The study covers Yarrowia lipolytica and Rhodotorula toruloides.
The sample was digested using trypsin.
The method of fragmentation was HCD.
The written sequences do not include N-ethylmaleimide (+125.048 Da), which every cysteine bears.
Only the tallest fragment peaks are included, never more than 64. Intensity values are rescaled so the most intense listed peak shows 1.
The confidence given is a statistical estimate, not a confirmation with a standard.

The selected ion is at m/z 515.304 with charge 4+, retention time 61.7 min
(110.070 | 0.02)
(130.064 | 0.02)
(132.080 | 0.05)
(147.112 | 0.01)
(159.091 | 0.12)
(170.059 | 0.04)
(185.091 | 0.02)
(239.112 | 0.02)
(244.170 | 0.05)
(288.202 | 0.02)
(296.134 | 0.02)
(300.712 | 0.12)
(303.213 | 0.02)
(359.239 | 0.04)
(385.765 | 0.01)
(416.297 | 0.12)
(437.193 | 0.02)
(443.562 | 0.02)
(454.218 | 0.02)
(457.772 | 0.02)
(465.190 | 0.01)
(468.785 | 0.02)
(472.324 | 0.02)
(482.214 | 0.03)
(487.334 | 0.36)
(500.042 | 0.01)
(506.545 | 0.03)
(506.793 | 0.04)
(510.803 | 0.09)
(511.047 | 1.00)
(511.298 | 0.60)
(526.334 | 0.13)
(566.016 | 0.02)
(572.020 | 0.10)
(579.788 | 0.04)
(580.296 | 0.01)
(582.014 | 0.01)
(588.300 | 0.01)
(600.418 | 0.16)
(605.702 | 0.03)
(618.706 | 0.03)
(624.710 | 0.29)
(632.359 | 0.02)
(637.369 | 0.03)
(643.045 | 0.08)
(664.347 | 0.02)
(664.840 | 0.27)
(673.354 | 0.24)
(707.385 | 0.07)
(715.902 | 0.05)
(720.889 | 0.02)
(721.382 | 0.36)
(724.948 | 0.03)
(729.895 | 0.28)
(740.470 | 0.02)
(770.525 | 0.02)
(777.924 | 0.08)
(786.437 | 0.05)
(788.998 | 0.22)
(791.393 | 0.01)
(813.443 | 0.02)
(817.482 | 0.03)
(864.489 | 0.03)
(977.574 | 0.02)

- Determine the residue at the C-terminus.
  Lysine, K.

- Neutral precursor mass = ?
  Subtract 1.00728 from the m/z and multiply the result by 4: 2057.187 Da.

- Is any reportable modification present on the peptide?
  No reportable modification.

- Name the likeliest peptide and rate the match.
  WGTHPTLRPEIGLLALRK
Confidence: confident, 99%
Lower-ranked matches: none

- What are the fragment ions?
  511.047	p-NH3++++
511.298	p-NH3++++ M+1
487.334	y4
721.382	b13-NH3++
624.710	y17+++
729.895	b13++
664.840	b12-NH3++
673.354	b12++
788.998	y14++
600.418	y5
526.334	y14+++
416.297	y3
159.091	imm(W)
300.712	y5++
572.020	y15+++
510.803	p-H2O++++
777.924	b14-NH3++
244.170	y4++
786.437	b14++
579.788	b10-NH3++
605.702	y16+++
482.214	b4
110.070	imm(H)
740.470	y13++
296.134	internal GTH
720.889	b13-H2O++
468.785	y17++++
239.112	internal TH
664.347	b12-H2O++
770.525	y7
303.213	y2
813.443	b15-NH3++
454.218	a4
385.765	y7++
588.300	b10++
147.112	y1